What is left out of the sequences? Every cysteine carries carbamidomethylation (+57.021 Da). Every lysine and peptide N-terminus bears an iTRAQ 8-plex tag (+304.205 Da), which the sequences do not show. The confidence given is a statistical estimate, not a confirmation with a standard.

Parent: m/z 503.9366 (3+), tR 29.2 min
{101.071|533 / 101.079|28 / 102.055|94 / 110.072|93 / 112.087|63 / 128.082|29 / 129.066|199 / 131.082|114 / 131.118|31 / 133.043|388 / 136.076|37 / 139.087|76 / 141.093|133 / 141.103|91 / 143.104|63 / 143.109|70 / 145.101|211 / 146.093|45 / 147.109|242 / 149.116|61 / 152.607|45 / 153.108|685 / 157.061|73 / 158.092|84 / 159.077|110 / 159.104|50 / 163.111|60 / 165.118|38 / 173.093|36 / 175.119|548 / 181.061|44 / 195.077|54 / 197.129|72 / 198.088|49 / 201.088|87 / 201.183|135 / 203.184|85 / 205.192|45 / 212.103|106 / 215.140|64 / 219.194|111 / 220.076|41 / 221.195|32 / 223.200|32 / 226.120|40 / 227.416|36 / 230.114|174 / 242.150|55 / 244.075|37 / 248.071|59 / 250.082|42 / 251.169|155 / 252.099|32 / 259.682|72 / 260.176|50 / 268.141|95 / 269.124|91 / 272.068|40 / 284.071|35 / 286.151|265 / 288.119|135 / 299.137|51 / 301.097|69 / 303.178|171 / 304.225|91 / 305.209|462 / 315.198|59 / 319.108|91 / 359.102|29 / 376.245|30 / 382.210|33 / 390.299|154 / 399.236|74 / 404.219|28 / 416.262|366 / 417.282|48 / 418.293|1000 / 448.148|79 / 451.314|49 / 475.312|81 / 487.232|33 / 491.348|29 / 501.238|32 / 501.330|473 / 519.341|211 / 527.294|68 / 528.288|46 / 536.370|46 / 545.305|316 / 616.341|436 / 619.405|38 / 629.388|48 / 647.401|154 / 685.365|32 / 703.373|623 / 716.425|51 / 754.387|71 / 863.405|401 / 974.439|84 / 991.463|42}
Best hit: ITQCSAEIQR
Estimated confidence: very strong
Modifications: only the fixed ones | Precursor mass error: -2.9 ppm | Share of listed intensity explained: 61% | Bonds covered: 9 of 9 | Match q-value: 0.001 | Taxon: Capra hircus | Neutral mass: 1508.788 Da | Order not shown by the fragments: none
Ions assigned: y1 (175.119), y2 (303.178), y3 (416.262), y4 (545.305), y5 (616.341), y6 (703.373), y7 (863.405), y8 (991.463), b1 (418.293), b2 (519.341), b3 (647.401), y1-NH3 (158.092), y2-NH3 (286.151), y3-NH3 (399.236), y4-H2O (527.294), y6-H2O (685.365), y8-NH3 (974.439), y8-H2O++ (487.232), b2-H2O (501.330), b3-H2O (629.388), a1 (390.299), a2 (491.348), a3 (619.405), internal SA-CO (131.082), internal SA (159.077), internal AE-CO (173.093), internal AE (201.088), internal TQ-H2O (212.103), internal CS-CO (220.076), internal TQ (230.114), internal IQ (242.150), internal CS (248.071), internal SAE (288.119), internal CSA-H2O (301.097), internal CSA (319.108), internal CSAE (448.148), imm Q (101.071), imm E (102.055), imm R-NH3 (112.087), imm C(cam) (133.043)

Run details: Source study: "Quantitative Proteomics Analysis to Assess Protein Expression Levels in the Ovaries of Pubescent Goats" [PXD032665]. The sample derives from Capra hircus. Sample details: strain: Anhui white goat; material: ovary; itraq mix: prepubertal and pubertal ovaries. The digestion used trypsin. Instrument: Q Exactive HF.